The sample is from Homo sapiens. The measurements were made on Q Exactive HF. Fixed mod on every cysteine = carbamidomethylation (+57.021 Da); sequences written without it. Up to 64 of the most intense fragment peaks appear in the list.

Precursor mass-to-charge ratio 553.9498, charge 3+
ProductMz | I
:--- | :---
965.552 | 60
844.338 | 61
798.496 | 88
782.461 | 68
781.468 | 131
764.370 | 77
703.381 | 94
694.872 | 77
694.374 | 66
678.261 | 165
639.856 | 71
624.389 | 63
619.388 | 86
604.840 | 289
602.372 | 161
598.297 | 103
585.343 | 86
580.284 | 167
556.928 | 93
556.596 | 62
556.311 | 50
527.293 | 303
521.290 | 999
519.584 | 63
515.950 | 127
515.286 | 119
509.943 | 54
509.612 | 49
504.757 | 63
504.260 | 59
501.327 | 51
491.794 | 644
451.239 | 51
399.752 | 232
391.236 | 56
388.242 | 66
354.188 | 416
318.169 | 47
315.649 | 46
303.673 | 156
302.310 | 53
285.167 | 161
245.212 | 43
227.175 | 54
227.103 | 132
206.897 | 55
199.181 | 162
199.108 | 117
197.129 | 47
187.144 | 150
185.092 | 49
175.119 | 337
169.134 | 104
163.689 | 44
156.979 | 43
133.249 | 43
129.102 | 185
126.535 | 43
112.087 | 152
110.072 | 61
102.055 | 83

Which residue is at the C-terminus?
It is arginine (R).

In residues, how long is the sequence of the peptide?
Residue count: 14.

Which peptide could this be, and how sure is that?
RQS[+79.9663]PEPSPVTLGRR - 99%

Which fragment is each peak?
m/z 521.290: prec-H3PO4(3+)
m/z 491.794: y9(2+)
m/z 354.188: b3-H3PO4
m/z 175.119: y1
m/z 604.840: y11(2+)
m/z 399.752: y7(2+)
m/z 678.261: b5
m/z 285.167: b2
m/z 602.372: y5
m/z 112.087: imm R-NH3
m/z 227.103: PE internal
m/z 781.468: y7-NH3
m/z 199.108: PE-CO internal
m/z 169.134: PV-CO internal
m/z 703.381: y13-H3PO4(2+)
m/z 798.496: y7
m/z 585.343: y5-NH3
m/z 102.055: imm E
m/z 764.370: b7-H3PO4
m/z 694.872: b13-H3PO4(2+) M+1
m/z 782.461: y7-NH3 M+1
m/z 388.242: y3
m/z 694.374: b13-H3PO4(2+)
m/z 624.389: PVTLGR internal
m/z 844.338: b7-H2O
m/z 965.552: y9-NH3
m/z 391.236: y7-NH3(2+)
m/z 501.327: y4
m/z 451.239: b4-H3PO4
m/z 556.311: y10(2+)
m/z 185.092: PS internal
m/z 197.129: PV internal

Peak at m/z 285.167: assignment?
m/z 285.167 = b2; the first 2 residues (RQ), charge 1+.

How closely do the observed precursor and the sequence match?
The computed m/z is 553.9491; the error is therefore +1.3 ppm.

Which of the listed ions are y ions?
y1, y3, y4, y5, y7, y9, y10 and y11.

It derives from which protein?
Bromodomain adjacent to zinc finger domain protein 1A (BAZ1A, Q9NRL2), residues 1411 to 1424.